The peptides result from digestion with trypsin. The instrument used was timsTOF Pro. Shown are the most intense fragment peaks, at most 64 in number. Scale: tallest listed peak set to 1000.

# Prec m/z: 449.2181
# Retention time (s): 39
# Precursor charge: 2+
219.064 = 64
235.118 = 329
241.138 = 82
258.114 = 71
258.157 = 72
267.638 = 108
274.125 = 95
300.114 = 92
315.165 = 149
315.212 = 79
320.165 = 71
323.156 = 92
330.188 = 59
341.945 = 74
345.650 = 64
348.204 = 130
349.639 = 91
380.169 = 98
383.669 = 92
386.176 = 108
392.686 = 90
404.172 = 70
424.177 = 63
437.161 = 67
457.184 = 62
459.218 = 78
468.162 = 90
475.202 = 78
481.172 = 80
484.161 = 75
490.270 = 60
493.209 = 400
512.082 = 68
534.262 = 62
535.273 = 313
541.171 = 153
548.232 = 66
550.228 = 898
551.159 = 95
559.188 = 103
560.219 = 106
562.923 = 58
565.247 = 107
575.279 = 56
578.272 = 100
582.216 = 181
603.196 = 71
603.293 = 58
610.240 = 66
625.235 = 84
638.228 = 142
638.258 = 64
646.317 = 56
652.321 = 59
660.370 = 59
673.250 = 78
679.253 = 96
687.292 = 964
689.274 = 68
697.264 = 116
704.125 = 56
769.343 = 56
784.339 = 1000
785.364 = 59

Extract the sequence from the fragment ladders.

Charge 2+ and m/z 449.2181 put the neutral mass of the precursor at 896.422 Da.

y ladder, read from the C-terminal end, beginning with water plus a proton (19.018):
y ion 493.209: +474.191 = residues not identified by this step
y ion 550.228: +57.019 = G
y ion 687.292: +137.064 = H
y ion 784.339: +97.047 = P
Between the last y ion and the whole peptide (MH+): 113.09 = L/I

For the b series, read from the N-terminus and start from a proton (1.007):
b ion 348.204: +347.197 = residues not identified by this step
b ion 565.247: +217.043 = possibly C(+57.02) + G
Taking water and the last b ion from MH+ leaves 314.17 = possibly K + W

The complement of y 493.209 lies 160.02 from b 565.247: C(+57.02)

Combined: LPHGC(+57.02){314.17}. These steps give only the mass of each gap. L stands for leucine or isoleucine, which have the same mass.

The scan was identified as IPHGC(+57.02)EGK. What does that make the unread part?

314.17: EGK, 314.159 by calculation
Calculated mass 896.417 Da; observed 896.422 Da.

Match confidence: 0.99
Ion assignments: y_7 at 784.339, y_6 at 687.292, y_5 at 550.228, y_4 at 493.209, internal-PH at 235.118, y_3-H2O at 315.165, b_3 at 348.204, b_5 at 565.247, b_5-H2O++ at 274.125, y_7-H2O++ at 383.669, y_4-H2O at 475.202, internal-HGC(+57.02)E at 484.161, b_3-H2O at 330.188